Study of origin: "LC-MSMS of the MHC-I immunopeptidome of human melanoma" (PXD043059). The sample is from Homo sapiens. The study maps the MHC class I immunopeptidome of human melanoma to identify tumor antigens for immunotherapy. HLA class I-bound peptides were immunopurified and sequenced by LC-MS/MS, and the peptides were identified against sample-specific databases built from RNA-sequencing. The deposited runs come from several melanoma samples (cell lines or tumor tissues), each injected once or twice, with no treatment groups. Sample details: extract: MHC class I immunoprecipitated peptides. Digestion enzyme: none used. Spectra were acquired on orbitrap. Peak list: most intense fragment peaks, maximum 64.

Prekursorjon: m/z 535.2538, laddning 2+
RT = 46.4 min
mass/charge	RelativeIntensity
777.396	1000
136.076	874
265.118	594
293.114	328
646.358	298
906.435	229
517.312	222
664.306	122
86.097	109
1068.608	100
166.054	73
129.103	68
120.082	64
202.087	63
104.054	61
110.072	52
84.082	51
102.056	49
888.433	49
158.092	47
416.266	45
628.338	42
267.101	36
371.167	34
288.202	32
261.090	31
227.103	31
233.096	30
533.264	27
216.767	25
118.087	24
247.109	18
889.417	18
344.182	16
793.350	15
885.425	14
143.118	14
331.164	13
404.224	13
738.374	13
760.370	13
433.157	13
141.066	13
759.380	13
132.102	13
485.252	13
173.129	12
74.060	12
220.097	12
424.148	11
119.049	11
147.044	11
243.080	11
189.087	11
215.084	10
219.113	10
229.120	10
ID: YEMETQRI
Assignment confidence: 0.99
Calculated mass: 1068.4910 Da
Matched intensity: 79%
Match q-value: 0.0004
Source protein: Neurofibromin (NF1, P21359)
Neutral mass: 1068.493 Da
Residues whose order the peaks leave open: none
Assigned peaks: 74.060 T immonium, 86.097 L/I immonium, 102.056 E immonium, 104.054 M immonium, 132.102 y1, 136.076 Y immonium, 233.096 int EM-CO, 243.080 int EM-H2O, 261.090 int EM, 265.118 a2, 288.202 y2, 293.114 b2, 416.266 y3, 424.148 b3, 517.312 y4, 628.338 y5-H2O, 646.358 y5, 759.380 y6-H2O, 760.370 y6-NH3, 777.396 y6, 888.433 y7-H2O, 889.417 y7-NH3, 906.435 y7